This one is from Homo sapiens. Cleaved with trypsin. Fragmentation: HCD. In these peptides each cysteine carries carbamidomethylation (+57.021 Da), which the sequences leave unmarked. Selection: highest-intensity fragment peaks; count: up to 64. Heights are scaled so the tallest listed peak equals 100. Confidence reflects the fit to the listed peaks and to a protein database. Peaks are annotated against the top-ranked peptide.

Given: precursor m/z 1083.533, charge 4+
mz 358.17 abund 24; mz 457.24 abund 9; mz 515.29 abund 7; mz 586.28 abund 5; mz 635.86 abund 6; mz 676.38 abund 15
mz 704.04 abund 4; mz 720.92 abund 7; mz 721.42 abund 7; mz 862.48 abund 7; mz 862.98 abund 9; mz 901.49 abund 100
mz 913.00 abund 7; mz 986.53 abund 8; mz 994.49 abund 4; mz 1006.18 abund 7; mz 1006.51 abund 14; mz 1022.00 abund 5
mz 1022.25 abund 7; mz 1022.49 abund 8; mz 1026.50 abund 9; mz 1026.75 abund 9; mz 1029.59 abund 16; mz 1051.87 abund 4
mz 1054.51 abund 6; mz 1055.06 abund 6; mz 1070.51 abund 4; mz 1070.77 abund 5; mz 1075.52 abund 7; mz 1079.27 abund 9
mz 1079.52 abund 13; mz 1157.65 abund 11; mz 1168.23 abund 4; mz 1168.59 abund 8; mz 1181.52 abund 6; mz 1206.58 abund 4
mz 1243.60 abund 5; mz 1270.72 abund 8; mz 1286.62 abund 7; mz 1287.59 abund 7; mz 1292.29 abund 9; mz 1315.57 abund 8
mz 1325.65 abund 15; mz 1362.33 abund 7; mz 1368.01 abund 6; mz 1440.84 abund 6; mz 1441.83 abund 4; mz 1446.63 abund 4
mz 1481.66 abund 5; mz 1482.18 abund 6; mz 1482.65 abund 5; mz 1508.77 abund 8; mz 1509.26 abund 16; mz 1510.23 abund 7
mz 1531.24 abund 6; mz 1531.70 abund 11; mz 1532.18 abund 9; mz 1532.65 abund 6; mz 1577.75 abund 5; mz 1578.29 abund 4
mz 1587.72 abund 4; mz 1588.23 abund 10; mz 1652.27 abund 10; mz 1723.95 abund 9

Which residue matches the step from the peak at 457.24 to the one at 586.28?
A gap of 129.04 fits glutamate (E), residue mass 129.04.

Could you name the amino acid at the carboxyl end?
Arginine, written R.

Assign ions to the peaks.
676.38 [y5], 901.49 [y7 +PQ], 1029.59 [y8 +K], 515.29 [y8²⁺], 1157.65 [y9 +Q], 1270.72 [y10 +L], 635.86 [y10²⁺], 1440.84 [y12 +AV], 720.92 [y12²⁺], 1723.95 [y15 +PAD], 862.48 [y15²⁺], 913.00 [y16²⁺ +T], 986.53 [y17²⁺ +F], 1055.06 [y18²⁺ +H], 1508.77 [y25²⁺], 1006.18 [y25³⁺], 1051.87 [y26³⁺ +H], 1168.23 [y29³⁺ +MFA], 1206.58 [y30³⁺ +D], 1292.29 [y32³⁺ +EQ], 1368.01 [y34³⁺ +QV], 358.17 [b3 +TQQ], 457.24 [b4 +V], 586.28 [b5 +E], 1315.57 [b11], 1481.66 [b25²⁺], 1587.72 [b27²⁺ +VL], 1079.27 [precursor-NH3⁴⁺], 721.42 [y12²⁺ M+1], 862.98 [y15²⁺ M+1], 1006.51 [y25³⁺ M+1], 1079.52 [precursor-NH3⁴⁺ M+1], 1509.26 [y25²⁺ M+1], 1588.23 [b27²⁺ M+1]

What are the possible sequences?
TQQVEQDMFAHPYQYELNHFTPADAVLQKPQPQLYR (confidence 99%)